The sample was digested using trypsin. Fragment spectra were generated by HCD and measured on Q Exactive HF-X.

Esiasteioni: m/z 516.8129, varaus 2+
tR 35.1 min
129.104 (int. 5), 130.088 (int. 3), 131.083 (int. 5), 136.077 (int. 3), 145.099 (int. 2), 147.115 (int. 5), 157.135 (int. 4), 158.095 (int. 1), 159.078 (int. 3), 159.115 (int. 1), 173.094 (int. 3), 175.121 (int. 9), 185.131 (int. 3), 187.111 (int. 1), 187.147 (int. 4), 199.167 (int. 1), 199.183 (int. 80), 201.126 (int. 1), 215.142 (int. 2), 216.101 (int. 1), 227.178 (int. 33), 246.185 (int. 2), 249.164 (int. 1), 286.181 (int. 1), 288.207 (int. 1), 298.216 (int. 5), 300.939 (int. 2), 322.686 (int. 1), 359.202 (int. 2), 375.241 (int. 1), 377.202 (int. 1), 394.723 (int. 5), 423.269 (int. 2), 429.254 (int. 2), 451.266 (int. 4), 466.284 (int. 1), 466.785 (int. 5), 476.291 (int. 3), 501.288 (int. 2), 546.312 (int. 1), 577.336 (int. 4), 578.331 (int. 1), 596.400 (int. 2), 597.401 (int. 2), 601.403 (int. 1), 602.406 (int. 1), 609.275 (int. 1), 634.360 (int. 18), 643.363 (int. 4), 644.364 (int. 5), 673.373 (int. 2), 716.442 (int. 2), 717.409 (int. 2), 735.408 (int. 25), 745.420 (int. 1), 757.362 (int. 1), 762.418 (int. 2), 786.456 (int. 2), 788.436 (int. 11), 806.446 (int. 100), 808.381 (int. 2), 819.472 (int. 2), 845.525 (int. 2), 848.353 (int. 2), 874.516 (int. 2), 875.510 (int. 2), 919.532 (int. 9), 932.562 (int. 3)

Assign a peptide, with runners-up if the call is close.
1. IIATGTTSIR	secure

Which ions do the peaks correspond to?
175.121 = y1 | 288.207 = y2 | 375.241 = y3 | 476.291 = y4 | 577.336 = y5 | 634.360 = y6 | 735.408 = y7 | 806.446 = y8 | 919.532 = y9 | 227.178 = b2 | 298.216 = b3 | 745.420 = b8 | 158.095 = y1-NH3 | 359.202 = y7-H2O²⁺ | 788.436 = y8-H2O | 394.723 = y8-H2O²⁺ | 451.266 = y9-H2O²⁺ | 199.183 = a2 | 131.083 = TG-CO internal | 145.099 = AT-CO internal | 157.135 = IA-CO internal | 159.078 = TG internal | 173.094 = AT internal | 185.131 = IA internal | 201.126 = SI internal | 286.181 = IAT internal

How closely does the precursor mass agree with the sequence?
Against the calculated m/z of 516.8060, the error is +13.3 ppm.

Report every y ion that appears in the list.
y1, y2, y3, y4, y5, y6, y7, y8 and y9.

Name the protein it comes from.
S-adenosylmethionine:tRNA ribosyltransferase-isomerase (queA, A0AB35FYP1, Leuconostoc gelidum), residues 259 to 268; number of other genes with the same peptide: 1.